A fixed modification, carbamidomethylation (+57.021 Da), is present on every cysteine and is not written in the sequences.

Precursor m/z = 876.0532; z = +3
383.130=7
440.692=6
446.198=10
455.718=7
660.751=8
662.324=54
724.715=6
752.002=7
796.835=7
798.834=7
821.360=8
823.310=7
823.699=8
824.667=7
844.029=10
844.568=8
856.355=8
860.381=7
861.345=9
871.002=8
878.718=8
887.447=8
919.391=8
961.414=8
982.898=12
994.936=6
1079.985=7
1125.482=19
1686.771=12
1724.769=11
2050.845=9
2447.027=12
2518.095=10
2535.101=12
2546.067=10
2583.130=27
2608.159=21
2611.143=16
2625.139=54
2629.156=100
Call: MAHQNQHQDTIDSTEVEVWDSR (0.60); alternatively anything else (0.40)
Neutral mass: 2625.138 Da
Annotation:
y5 662.324
y18++ 1079.985
b19++ 1125.482

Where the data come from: The sample under study is from Mus musculus. Sperm lysed in 8 M urea with protease inhibitors, sonicated, BCA-quantified, trypsin-digested, TMT-labelled; UPLC coupled to timsTOF Pro; MaxQuant search against UniProt mouse. Recorded for this sample: material: sperm from caudal epididymis; time: 8 weeks old; multiplexed genotypes: Tmem232 knockout and wild type. Proteolytic enzyme: trypsin. Instrument of acquisition: timsTOF Pro. The software merged each recognised isotope cluster into one peak at charge 1.